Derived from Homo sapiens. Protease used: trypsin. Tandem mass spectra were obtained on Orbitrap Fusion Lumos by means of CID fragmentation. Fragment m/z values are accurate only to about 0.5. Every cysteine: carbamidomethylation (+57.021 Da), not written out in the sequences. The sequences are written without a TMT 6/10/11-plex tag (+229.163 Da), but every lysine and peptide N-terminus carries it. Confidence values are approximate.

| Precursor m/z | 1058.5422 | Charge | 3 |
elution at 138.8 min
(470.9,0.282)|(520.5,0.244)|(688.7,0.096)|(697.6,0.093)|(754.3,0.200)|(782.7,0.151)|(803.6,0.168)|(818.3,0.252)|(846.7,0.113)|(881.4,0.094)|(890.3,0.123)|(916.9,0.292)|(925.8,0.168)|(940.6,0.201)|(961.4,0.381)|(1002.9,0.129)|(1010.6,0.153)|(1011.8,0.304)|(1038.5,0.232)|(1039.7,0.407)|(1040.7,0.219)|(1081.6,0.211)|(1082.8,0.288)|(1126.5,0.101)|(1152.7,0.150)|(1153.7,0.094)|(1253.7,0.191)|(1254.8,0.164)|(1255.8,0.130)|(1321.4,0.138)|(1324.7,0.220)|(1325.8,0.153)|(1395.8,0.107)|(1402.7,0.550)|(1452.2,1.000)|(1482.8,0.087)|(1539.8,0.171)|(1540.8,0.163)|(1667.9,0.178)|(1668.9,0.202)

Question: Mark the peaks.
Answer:
1010.6 y8
1081.6 y9
1152.7 y10
1253.7 y11
1324.7 y12
1395.8 y13
1482.8 y14
1539.8 y15
1667.9 y17
803.6 b7
940.6 b8
470.9 b8^2
1039.7 b9
520.5 b9^2
697.6 b13^2
754.3 b14^2
782.7 b15^2
818.3 b16^2
846.7 b17^2
890.3 b18^2
925.8 b19^2
961.4 b20^2
1011.8 b21^2
1082.8 b23^2
1126.5 b24^2
1402.7 b28^2
1040.7 b9+i
1153.7 y10+i
1254.8 y11+i
1325.8 y12+i
1540.8 y15+i
1668.9 y17+i

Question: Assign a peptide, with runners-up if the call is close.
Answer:
  AASASSVHVPVSALGAGSAATAASEEMYVPR, very high, 99%